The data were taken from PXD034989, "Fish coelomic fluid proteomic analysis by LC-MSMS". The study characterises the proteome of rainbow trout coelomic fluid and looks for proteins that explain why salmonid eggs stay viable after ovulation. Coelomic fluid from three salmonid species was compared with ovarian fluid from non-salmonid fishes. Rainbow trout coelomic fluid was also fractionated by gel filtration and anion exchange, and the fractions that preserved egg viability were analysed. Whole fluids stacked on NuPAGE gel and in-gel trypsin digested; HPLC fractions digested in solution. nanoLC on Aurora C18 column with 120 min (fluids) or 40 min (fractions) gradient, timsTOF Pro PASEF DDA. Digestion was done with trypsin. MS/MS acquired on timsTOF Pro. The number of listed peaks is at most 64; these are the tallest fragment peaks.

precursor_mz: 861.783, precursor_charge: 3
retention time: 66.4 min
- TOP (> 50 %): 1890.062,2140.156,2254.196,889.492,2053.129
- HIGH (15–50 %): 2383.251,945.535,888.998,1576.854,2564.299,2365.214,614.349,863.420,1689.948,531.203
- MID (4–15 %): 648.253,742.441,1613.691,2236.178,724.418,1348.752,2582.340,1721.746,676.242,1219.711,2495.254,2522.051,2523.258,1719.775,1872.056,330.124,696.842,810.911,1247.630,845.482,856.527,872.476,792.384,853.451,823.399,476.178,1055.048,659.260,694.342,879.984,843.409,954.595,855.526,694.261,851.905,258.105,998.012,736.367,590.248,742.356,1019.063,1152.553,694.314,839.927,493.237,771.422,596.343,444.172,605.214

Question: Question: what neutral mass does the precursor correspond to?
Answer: 2582.327 Da, i.e. (m/z − 1.00728) × 3.

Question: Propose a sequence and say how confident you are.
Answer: AEENSYLSLEVEHQVLKPGEALK 99%

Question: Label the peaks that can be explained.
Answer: int(GEA) 258.105 | b3 330.124 | b4 444.172 | b5 531.203 | y6-H2O 596.343 | y6 614.349 | b6 694.261 | y13 2+ 724.418 | y7 742.441 | y15 2+ 845.482 | y8 855.526 | y16-H2O 2+ 879.984 | y16 2+ 888.998 | y16 2+ 13C 889.492 | y17 2+ 945.535 | y9 954.595 | y11 1219.711 | y22-H2O 2+ 1247.630 | y12 1348.752 | y14 1576.854 | y15 1689.948 | y17-H2O 1872.056 | y17 1890.062 | y18 2053.129 | y19 2140.156 | y20-H2O 2236.178 | y20 2254.196 | y21-H2O 2365.214 | y21 2383.251 | y22-NH3 2495.254

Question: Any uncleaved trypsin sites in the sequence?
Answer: No.

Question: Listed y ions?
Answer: y6, y7, y8, y9, y11, y12, y13, y14, y15, y16, y17, y18, y19, y20 and y21.

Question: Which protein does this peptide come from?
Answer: Complement C4 (c4, A0A6P6LD37, Carassius auratus), residues 457 to 479.